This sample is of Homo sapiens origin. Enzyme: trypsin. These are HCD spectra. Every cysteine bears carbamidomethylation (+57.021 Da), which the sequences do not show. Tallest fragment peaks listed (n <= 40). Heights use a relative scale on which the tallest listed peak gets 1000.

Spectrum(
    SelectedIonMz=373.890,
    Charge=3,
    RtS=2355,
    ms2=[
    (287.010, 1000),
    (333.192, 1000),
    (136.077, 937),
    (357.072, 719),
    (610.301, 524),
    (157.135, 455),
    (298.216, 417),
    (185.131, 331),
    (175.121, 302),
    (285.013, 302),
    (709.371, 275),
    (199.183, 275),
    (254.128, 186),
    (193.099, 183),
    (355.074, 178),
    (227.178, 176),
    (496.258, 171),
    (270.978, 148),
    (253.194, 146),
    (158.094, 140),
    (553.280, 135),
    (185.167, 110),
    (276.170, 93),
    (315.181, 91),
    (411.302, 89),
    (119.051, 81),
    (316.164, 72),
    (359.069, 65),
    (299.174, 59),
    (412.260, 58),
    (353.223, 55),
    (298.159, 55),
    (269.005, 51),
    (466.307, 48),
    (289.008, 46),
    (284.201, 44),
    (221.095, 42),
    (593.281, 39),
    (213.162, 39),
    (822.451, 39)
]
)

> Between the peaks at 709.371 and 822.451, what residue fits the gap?
They sit 113.080 apart, and that matches leucine or isoleucine (L/I) (residue mass 113.084).

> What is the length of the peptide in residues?
The peptide has 11 residues.

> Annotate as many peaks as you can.
y1 +R at 175.121, y2 +T at 276.170, y3 +G at 333.192, y4 +Y at 496.258, y5 +G at 553.280, y6 +G at 610.301, y7 +V at 709.371, y8 +L at 822.451, b2 +AL at 185.131, b3 +I at 298.216, b4 +L at 411.302, y1-17 at 158.094, y3-18 at 315.181, y3-17 at 316.164, y6-17 at 593.281, a2 at 157.135, LV-28 internal at 185.167, GY-28 internal at 193.099, LI-28 internal at 199.183, LV internal at 213.162, GY internal at 221.095, LI internal at 227.178, imm(Y) at 136.077

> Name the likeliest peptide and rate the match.
ALILVGGYGTR (confidence 99%)

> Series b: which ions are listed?
b2, b3 and b4.

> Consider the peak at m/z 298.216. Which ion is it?
The signal at m/z 298.216 is annotated b3: the first 3 residues (ALI), charge 1+.

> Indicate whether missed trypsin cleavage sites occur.
Missed sites: 0.

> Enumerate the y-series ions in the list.
y1, y2, y3, y4, y5, y6, y7 and y8.